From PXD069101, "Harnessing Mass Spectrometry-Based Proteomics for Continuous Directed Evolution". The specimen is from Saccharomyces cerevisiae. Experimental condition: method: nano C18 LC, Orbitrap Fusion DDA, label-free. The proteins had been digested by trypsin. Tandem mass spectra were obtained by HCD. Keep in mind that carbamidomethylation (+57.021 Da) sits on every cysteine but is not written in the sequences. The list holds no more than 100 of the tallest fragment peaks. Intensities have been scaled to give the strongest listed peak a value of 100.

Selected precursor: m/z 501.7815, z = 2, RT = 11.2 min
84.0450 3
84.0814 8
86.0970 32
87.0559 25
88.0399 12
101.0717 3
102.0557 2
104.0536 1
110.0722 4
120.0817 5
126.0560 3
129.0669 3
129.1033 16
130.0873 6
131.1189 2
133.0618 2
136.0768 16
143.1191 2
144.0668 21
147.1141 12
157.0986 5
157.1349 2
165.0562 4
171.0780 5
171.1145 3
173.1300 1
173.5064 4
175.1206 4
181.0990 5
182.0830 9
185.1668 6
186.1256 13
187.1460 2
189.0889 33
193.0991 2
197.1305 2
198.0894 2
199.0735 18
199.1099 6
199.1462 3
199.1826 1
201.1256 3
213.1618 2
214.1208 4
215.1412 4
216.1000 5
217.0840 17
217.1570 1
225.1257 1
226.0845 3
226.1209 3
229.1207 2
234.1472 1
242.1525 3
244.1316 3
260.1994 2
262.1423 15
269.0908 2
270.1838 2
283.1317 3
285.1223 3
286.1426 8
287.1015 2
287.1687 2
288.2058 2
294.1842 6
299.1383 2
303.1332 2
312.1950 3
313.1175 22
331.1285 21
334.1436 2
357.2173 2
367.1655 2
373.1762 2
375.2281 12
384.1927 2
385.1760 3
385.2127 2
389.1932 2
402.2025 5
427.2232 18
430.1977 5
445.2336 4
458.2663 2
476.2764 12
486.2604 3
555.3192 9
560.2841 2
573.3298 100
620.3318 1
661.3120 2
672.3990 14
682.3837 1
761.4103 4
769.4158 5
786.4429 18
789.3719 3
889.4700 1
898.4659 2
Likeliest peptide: IQDAVDTIK
Probability correct: 0.90
Chemical formula: C43H75N11O16; Share of listed intensity explained: 17%; Bonds covered: 5 of 8; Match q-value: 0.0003; Source protein: Probable family 17 glucosidase SCW10 (SCW10, Q04951); Residues: 202-210; Protein's organism: Saccharomyces cerevisiae; Measured neutral mass: 1001.548 Da; Order taken from the database: D3-V5, D6-T7
Peaks accounted for: 84.05 [imm Q-NH3], 84.08 [imm K-NH3], 86.10 [imm L/I], 88.04 [imm D], 101.07 [imm Q], 129.10 [y1-H2O], 130.09 [y1-NH3], 147.11 [y1], 225.13 [b2-NH3], 242.15 [b2], 260.20 [y2], 458.27 [y4-H2O], 476.28 [y4], 761.41 [y7], 889.47 [y8]
Probable co-eluting peptide: DTNVPTLDK, charge 2, m/z 501.76; its peaks: 217.08 [b2], 262.14 [y2], 331.13 [b3], 375.23 [y3], 430.20 [b4], 573.33 [y5], 672.40 [y6], 786.44 [y7]